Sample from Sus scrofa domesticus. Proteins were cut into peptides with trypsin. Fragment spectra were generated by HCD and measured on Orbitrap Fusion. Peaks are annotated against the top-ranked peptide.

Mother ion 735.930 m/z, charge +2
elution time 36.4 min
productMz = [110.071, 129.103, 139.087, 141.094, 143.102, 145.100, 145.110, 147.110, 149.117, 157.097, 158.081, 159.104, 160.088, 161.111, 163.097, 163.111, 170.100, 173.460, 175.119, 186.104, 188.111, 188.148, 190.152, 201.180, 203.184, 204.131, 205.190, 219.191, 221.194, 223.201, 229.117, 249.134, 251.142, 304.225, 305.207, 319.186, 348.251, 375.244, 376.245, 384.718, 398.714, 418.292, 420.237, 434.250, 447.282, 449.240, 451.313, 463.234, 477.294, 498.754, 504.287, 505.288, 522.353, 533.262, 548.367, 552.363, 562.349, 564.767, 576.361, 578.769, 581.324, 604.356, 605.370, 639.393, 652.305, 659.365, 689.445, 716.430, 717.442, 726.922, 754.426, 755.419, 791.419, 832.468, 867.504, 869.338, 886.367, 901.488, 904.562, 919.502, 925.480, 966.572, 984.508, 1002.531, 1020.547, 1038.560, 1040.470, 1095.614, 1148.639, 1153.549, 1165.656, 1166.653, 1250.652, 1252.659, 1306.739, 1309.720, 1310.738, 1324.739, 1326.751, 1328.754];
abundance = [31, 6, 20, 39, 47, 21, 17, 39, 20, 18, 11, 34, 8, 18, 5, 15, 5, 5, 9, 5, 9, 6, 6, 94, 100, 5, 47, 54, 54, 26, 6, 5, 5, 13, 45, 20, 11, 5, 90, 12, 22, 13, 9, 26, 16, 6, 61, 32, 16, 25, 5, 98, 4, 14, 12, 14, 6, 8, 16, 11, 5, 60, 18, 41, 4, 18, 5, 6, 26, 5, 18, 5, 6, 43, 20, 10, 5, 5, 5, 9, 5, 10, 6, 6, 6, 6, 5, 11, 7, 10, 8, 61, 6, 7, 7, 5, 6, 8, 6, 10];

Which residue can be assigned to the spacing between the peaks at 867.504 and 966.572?
A residue mass of 99.068, that of valine (V), matches the observed gap of 99.068.

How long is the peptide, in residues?
Number of residues: 8.

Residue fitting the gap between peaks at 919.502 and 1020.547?
The gap amounts to 101.045; the matching residue is threonine (T) at residue mass 101.048.

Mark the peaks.
mz,ion
348.251,a1
376.245,b1
451.313,y1
477.294,a2
505.288,b2
552.363,y2
576.361,a3
604.356,b3
639.393,y3
689.445,a4
717.442,b4
726.922,p-H2O 2+
754.426,y4
832.468,b5
867.504,y5
901.488,b6-H2O
919.502,b6
966.572,y6
1002.531,b7-H2O
1020.547,b7
1095.614,y7

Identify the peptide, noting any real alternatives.
* (itraq8)-AEVLDSTK(itraq8) (99%)

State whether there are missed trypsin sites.
There are none.

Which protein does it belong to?
Ubiquinol-cytochrome c reductase, Rieske iron-sulfur polypeptide 1 (UQCRFS1, F1RNZ1), residues 119 to 126 (not unique: other genes encoding it, 10).

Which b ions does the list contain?
b1, b2, b3, b4, b5, b6 and b7.

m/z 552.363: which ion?
mz=552.363; ion=y2; description=the last 2 residues (TK), charge 1+